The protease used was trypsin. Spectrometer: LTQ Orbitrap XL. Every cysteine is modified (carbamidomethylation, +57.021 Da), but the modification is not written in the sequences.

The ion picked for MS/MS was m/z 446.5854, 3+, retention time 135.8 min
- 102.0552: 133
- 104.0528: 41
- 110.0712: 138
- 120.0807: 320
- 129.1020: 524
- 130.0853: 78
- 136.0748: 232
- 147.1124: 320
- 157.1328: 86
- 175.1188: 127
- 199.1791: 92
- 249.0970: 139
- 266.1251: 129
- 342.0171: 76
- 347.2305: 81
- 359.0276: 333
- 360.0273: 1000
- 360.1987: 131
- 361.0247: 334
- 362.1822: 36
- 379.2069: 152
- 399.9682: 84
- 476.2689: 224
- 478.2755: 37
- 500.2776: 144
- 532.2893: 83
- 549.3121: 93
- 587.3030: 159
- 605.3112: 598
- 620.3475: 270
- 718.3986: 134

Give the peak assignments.
147.1124 = y1 +K, 347.2305 = y3 +SL, 476.2689 = y4 +E, 605.3112 = y5 +E, 718.3986 = y6 +L, 266.1251 = b2 +QH, 379.2069 = b3 +I, 478.2755 = b4 +V, 549.3121 = b5 +A, 620.3475 = b6 +A, 129.1020 = y1-H2O, 130.0853 = y1-NH3, 587.3030 = y5-H2O, 249.0970 = b2-NH3, 362.1822 = b3-NH3, 532.2893 = b5-NH3, 102.0552 = immonium E, 110.0712 = immonium H

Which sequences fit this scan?
QHIVAALEESLK
Estimated confidence: high, 99%
Alternatives: none

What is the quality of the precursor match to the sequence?
Error -0.5 ppm vs. calculated m/z 446.5856.

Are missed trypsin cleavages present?
No, none.